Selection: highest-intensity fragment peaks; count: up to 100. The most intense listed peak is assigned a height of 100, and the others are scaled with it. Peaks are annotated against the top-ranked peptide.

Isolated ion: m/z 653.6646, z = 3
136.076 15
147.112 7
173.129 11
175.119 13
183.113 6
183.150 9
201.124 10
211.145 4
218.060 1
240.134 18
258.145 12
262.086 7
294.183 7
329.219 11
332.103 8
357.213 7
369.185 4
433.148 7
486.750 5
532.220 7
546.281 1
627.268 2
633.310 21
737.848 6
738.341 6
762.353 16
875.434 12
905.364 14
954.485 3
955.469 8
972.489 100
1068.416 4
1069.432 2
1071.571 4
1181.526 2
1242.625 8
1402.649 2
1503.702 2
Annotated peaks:
173.129 → a2
175.119 → y1
183.113 → b2-18
183.150 → int PL-28
201.124 → b2
211.145 → int PL
218.060 → int C[Carbamidomethyl]G
240.134 → b3-18
258.145 → b3
262.086 → int TC[Carbamidomethyl]
329.219 → a4
332.103 → int C[Carbamidomethyl]GN
357.213 → b4
433.148 → int TC[Carbamidomethyl]GN
486.750 → y8^2
546.281 → y4
633.310 → y5
762.353 → y6
875.434 → y7
954.485 → y8-18
955.469 → y8-17
972.489 → y8
1242.625 → y11
1402.649 → y12
1503.702 → y13
Suggested sequence: VTGVVTC[Carbamidomethyl]GNVPLESSFHR (firm)
Modified residues: carbamidomethylation on C7
Chemical formula: C84H135N25O27S
Precursor error: +2.0 ppm
Share of listed intensity explained: 79%
Backbone bonds with an ion: 12 of 17
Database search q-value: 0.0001
Observed mass: 1957.972 Da

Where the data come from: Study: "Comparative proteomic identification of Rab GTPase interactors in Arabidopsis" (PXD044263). This sample is of Arabidopsis thaliana origin. Liquid-grown seedling roots treated with NAA; DTSSP crosslinking, microsome solubilisation in CHAPS, anti-GFP magnetic bead co-IP; short SDS-PAGE, in-gel trypsin digestion; C18 nanoLC 60 min gradient, Q Exactive HF, top-12 HCD. Experimental condition: strain: Col-0; material: roots; treatment: naphthyl acetic acid; dose: 5 µM; time: 3 days after treatment (17 days growth); medium: 0.3x Murashige and Skoog, 1% sucrose, liquid; extract: anti-GFP co-immunoprecipitation of crosslinked microsomes. Protein cleavage by trypsin.